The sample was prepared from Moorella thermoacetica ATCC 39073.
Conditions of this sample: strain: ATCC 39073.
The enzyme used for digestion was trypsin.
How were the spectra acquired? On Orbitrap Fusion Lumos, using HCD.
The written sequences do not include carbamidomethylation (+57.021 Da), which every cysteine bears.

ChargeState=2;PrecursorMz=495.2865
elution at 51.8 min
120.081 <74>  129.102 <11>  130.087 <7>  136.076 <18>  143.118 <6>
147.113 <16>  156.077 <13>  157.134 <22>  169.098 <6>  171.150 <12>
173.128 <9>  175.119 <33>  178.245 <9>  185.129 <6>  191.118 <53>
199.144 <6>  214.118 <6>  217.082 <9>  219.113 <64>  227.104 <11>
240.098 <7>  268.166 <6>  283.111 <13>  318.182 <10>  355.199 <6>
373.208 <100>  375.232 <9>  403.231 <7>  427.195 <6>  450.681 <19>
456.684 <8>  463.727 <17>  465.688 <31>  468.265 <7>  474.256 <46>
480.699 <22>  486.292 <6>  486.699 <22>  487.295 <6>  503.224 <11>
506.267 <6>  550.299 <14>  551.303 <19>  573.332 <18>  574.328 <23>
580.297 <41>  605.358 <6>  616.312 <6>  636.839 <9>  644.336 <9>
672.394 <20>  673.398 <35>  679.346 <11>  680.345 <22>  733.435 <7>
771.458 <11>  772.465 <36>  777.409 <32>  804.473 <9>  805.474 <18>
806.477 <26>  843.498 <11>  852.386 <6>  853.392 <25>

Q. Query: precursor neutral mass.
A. 988.558 Da, found by subtracting 1.00728 from the m/z and multiplying the difference by 2.

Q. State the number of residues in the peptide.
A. The peptide is 9 residues long.

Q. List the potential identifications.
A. FAVVSIPEK
Assignment confidence: confident
Other contenders: n/a

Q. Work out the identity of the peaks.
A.
373.208,y3
120.081,imm. F
219.113,b2
191.118,a2
672.394,y6
147.113,y1
129.102,y1-H2O
771.458,y7
318.182,b3
130.087,y1-NH3
486.292,y4
355.199,y3-H2O

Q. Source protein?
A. Iron-containing alcohol dehydrogenase (Moth_1911, Q2RH78), residues 162 to 170; number of other genes with the same peptide: 1.

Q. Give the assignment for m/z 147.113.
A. m/z 147.113 = y1; the last residue (K), charge 1+.

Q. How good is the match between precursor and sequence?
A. Compared with the calculated m/z (495.2869), the error amounts to -0.9 ppm.

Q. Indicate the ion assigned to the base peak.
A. At m/z 373.208: y3, corresponding to the last 3 residues (PEK), charge 1+.